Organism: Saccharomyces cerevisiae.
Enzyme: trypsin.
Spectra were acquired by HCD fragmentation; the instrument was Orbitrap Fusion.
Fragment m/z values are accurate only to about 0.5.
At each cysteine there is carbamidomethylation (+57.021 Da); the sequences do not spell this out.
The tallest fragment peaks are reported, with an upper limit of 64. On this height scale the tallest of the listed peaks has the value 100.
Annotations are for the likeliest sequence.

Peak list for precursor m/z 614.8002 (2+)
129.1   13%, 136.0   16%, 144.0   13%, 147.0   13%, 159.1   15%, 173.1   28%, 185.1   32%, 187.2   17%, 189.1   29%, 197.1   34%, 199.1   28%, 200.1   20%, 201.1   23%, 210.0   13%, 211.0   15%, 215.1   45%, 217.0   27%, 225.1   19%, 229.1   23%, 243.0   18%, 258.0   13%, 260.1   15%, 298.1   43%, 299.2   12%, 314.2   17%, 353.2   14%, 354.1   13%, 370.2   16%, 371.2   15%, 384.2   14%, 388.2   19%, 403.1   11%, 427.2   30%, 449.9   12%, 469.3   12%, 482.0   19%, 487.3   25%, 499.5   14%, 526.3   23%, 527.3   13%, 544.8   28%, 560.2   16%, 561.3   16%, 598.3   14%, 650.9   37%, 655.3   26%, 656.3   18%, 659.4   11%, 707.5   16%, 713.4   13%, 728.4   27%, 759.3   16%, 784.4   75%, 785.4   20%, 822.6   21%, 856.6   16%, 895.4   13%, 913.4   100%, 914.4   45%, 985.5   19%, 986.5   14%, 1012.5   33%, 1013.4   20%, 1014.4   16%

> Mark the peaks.
185.1 y1, 189.1 a2, 199.1 b2-18, 217.0 b2, 298.1 b3-18, 314.2 y2, 427.2 y3 or b4-18, 526.3 y4, 655.3 y5, 784.4 y6, 785.4 y6+i, 895.4 y7-18, 913.4 y7, 914.4 y7+i, 1012.5 y8, 1013.4 y8+i

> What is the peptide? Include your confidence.
1) DTVEEEVLER(+10.01)	0.99

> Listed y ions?
y1, y2, y4, y5, y6, y7 and y8.

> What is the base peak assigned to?
m/z 913.4 is due to y7, that is, the last 7 residues (EEEVLER), charge 1+.